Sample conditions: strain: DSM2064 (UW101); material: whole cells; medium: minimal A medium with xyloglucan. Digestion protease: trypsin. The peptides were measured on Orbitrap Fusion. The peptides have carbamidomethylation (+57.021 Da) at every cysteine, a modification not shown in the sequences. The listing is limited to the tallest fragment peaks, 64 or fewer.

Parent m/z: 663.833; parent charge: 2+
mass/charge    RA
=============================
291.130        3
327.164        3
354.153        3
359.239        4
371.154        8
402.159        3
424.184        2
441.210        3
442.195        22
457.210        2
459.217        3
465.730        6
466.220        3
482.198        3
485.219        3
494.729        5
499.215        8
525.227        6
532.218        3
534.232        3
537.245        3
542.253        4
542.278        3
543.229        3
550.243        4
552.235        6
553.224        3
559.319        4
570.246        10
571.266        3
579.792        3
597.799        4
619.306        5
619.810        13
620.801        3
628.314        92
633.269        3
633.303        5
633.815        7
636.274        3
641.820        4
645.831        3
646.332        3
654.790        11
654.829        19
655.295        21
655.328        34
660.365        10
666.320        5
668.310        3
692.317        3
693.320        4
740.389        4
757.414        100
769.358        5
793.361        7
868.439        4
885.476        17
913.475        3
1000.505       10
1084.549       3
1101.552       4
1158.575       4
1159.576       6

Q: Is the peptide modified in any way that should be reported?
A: None.

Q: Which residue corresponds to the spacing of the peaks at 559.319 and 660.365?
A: The observed gap, 101.046, agrees with the residue mass of threonine (T), 101.048.

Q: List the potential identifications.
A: APGTDQPTAEAIR (near certain, 99%)

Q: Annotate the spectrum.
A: 327.164 -> b4 | 359.239 -> y3 | 371.154 -> int PGTD | 402.159 -> int GTDQ | 424.184 -> b5-H2O | 442.195 -> b5 | 499.215 -> int PGTDQ | 542.253 -> a6 | 542.278 -> y10-H2O²⁺ | 552.235 -> b6-H2O | 553.224 -> b6-NH3 | 559.319 -> y5 | 570.246 -> b6 | 579.792 -> y11²⁺ | 619.306 -> y12-H2O²⁺ | 619.810 -> y12-NH3²⁺ | 628.314 -> y12²⁺ | 654.829 -> p-H2O²⁺ | 655.328 -> p-NH3²⁺ | 660.365 -> y6 | 740.389 -> y7-NH3 | 757.414 -> y7 | 868.439 -> y8-NH3 | 885.476 -> y8 | 1000.505 -> y9 | 1101.552 -> y10 | 1158.575 -> y11